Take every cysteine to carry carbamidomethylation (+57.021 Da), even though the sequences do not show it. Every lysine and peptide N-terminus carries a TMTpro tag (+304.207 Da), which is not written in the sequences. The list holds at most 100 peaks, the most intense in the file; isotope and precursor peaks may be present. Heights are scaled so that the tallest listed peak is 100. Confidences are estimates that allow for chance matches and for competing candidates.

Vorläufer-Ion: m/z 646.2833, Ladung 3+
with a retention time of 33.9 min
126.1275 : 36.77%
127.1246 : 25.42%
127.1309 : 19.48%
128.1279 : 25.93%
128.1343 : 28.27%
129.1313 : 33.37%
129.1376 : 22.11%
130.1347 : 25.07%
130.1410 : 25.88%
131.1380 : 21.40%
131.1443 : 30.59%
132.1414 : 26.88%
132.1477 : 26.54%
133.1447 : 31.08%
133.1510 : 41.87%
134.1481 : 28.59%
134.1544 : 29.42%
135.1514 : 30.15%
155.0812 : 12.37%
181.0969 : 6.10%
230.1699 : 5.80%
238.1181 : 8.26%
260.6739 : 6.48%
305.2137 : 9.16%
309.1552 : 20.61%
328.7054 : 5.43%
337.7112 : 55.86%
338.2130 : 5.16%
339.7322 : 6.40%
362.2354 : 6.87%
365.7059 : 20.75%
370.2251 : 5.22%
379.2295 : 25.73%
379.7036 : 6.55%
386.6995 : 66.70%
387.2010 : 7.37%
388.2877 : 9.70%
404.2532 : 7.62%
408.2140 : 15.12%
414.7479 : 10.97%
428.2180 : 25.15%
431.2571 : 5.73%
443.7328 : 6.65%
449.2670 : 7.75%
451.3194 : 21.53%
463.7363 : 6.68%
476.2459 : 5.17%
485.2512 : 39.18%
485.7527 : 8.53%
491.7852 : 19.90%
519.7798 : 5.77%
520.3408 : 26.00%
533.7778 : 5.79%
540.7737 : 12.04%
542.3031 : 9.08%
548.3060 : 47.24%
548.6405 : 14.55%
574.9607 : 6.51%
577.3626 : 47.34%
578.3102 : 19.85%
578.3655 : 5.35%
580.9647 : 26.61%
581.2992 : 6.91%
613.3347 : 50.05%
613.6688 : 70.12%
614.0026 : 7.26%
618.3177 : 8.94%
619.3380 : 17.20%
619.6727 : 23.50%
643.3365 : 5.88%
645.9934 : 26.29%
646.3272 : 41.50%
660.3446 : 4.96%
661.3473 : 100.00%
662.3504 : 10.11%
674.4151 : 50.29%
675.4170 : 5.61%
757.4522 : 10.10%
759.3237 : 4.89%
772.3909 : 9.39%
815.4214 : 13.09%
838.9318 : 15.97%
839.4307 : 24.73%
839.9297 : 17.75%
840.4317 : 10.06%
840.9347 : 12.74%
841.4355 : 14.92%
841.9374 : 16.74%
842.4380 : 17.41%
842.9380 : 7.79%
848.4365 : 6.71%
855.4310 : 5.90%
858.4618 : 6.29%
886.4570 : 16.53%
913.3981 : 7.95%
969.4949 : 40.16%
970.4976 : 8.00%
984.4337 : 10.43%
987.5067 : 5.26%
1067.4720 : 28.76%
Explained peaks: 451.3194 y1 +K | 618.3177 y2 +S[+79.9663] | 772.3909 y4 +PG | 386.6995 y4^2 | 362.2354 b1 +G | 449.2670 b2 +S | 578.3102 b3 +E | 759.3237 b4 +T[+79.9663] | 913.3981 b6 +PG | 984.4337 b7 +A | 520.3408 y2-H3PO4 | 260.6739 y2-H3PO4^2 | 577.3626 y3-H3PO4 | 674.4151 y4-H3PO4 | 337.7112 y4-H3PO4^2 | 855.4310 y5-H3PO4 | 428.2180 y5-H3PO4^2 | 463.7363 y6-H3PO4^2 | 540.7737 y8-H3PO4^2 | 431.2571 b2-H2O | 661.3473 b4-H3PO4 | 815.4214 b6-H3PO4 | 886.4570 b7-H3PO4 | 1067.4720 b8-H3PO4 | 155.0812 internal PG | 305.2137 whole tag | 126.1275 reporter ion | 127.1246 reporter ion | 127.1309 reporter ion | 128.1279 reporter ion | 128.1343 reporter ion | 129.1313 reporter ion | 129.1376 reporter ion | 130.1347 reporter ion | 130.1410 reporter ion | 131.1380 reporter ion | 131.1443 reporter ion | 132.1414 reporter ion | 132.1477 reporter ion | 133.1447 reporter ion | 133.1510 reporter ion | 134.1481 reporter ion | 134.1544 reporter ion | 135.1514 reporter ion | 338.2130 y4-H3PO4^2 M+1 | 387.2010 y4^2 M+1 | 578.3655 y3-H3PO4 M+1 | 662.3504 b4-H3PO4 M+1 | 675.4170 y4-H3PO4 M+1
Candidates, best first: {"GSET[+79.9663]PGAT[+79.9663]PGS[+79.9663]K": "confident"}
Molecular formula: C60[13C]14H126N15[15N]4O34P3 | Monoisotopic mass: 1935.8279 Da | Precursor error: +0.1 ppm | Protein: Splicing factor 3B subunit 1 (SF3B1, O75533) | Protein's organism: Homo sapiens | Stretches of unproven order: P5-G6, P9-G10

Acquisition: Organism of origin: Homo sapiens. Recorded for this sample: run type: fraction series; extract: Fe-NTA phosphopeptide enrichment; fraction: 7. Peptides were generated by digestion with trypsin. MS2 spectra: HCD, acquired on Orbitrap Ascend.